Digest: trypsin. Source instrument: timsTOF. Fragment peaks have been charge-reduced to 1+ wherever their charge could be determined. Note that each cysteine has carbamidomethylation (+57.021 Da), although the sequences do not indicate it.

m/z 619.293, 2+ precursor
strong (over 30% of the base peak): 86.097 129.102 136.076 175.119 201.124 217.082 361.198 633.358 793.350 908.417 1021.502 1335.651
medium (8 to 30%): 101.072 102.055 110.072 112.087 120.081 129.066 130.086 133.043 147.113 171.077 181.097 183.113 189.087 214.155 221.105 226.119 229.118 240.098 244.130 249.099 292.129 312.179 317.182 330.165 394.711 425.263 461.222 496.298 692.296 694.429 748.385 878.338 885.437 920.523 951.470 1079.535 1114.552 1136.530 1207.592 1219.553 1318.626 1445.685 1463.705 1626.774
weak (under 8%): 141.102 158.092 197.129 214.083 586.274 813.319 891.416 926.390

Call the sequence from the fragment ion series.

The 2+ precursor ion, m/z 619.293, has neutral mass 1236.571 Da.

y ions in order from the C-terminus, measured from water plus a proton (19.018):
y1 175.119: +156.101 = R
y2 312.179: +137.060 = H
y3 425.263: +113.084 = L/I
y4 496.298: +71.035 = A
y5 633.358: +137.060 = H
y6 748.385: +115.027 = D
y7 908.417: +160.032 = C(+57.02)
y8 1021.502: +113.085 = L/I
y9 1136.530: +115.028 = D
Whole peptide (MH+) minus the last y ion: 101.05 = T

With a proton (1.007) as the starting point, the b ladder from the N-terminus reads:
b2 217.082: +216.075 = perhaps D + T, or E + S (order unknown)
b3 330.165: +113.083 = L/I
b? 813.319: +483.154 = a gap that this step does not resolve
How far from the last b ion to MH+ minus water? 406.25 = a gap that this step does not resolve

Spectrum assigned to TDLCDHALHR (calc. 1236.567 Da). Note that the steps do not separate L from I.

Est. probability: 99%
Assignments: y1 = 175.119; y8 = 1021.502; y7 = 908.417; imm(L/I) = 86.097; y5 = 633.358; b2 = 217.082; y6 = 748.385; imm(H) = 110.072; y2 = 312.179; y4 = 496.298; y3 = 425.263; y9 = 1136.530; a2 = 189.087; imm(C(cam)) = 133.043; y5++ = 317.182; b3 = 330.165; imm(R-NH3) = 112.087; b7 = 813.319; y1-NH3 = 158.092